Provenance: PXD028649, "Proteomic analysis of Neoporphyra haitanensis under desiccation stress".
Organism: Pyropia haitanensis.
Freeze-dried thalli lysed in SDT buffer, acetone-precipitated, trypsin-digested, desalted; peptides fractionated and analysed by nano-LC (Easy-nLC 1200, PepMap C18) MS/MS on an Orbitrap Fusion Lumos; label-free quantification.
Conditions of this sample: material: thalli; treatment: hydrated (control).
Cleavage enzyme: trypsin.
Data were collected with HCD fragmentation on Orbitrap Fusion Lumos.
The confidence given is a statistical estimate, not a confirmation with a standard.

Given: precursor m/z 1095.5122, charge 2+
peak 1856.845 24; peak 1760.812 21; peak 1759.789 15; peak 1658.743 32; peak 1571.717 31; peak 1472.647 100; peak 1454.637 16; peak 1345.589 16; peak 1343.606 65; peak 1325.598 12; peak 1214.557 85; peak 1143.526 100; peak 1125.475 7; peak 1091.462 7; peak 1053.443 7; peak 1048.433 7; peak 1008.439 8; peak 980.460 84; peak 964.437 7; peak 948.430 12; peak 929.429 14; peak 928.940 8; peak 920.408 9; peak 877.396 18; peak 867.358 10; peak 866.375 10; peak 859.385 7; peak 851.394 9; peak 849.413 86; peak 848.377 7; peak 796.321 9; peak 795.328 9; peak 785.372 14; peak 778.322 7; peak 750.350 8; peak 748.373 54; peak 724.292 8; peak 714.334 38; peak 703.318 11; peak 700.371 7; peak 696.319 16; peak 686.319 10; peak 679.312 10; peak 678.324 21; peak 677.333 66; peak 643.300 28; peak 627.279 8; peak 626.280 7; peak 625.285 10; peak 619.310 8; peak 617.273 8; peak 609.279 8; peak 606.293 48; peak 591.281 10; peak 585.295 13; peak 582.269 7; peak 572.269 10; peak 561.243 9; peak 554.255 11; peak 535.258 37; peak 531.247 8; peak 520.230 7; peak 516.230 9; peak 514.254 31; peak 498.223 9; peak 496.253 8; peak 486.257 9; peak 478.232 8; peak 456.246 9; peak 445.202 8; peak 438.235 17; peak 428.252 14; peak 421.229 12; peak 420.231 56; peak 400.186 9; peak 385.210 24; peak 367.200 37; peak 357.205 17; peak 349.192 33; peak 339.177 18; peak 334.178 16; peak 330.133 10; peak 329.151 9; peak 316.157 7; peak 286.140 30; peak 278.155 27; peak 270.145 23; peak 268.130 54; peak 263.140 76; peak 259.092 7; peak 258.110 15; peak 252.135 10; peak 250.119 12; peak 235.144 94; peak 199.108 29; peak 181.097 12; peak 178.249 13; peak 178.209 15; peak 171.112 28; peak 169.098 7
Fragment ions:
| m/z | ion |
|---|---|
| 278.16 | y2 +MK |
| 349.19 | y3 +A |
| 420.23 | y4 +A |
| 535.26 | y5 +D |
| 606.29 | y6 +A |
| 677.33 | y7 +A |
| 748.37 | y8 +A |
| 849.41 | y9 +T |
| 980.46 | y10 +M |
| 1143.53 | y11 +Y |
| 572.27 | y11++ |
| 1214.56 | y12 +A |
| 1343.61 | y13 +E |
| 1472.65 | y14 +E |
| 1571.72 | y15 +V |
| 1658.74 | y16 +S |
| 1759.79 | y17 +T |
| 1856.85 | y18 +P |
| 928.94 | y18++ |
| 964.44 | y19++ +A |
| 263.14 | b2 +YV |
| 334.18 | b3 +A |
| 619.31 | b6 +PTS |
| 1325.60 | y13-H2O |
| 1454.64 | y14-H2O |
| 920.41 | y18-NH3++ |
| 700.37 | b7-H2O |
| 235.14 | a2 |
| 169.10 | internal AP |
| 171.11 | internal VA |
| 181.10 | internal PT-H2O |
| 199.11 | internal PT |
| 252.14 | internal APT-H2O |
| 258.11 | internal AAD |
| 259.09 | internal EE |
| 268.13 | internal PTS-H2O |
| 270.15 | internal APT |
| 286.14 | internal PTS |
| 330.13 | internal EEA |
| 385.21 | internal PTSV |
| 514.25 | internal PTSVE |
| 643.30 | internal PTSVEE |
Call: YVAPTSVEEAYMTAAADAAMK
Confidence: almost certain, 99%
Modifications: none
Calculated monoisotopic mass: 2189.0021 Da
Error: +3.6 ppm
Protein match: Uncharacterized protein (I4F81_004135, A0ACC3BV56)
Position in protein: 216-236
Observed mass: 2189.010 Da
Order taken from the database: Y1-V2, M20-K21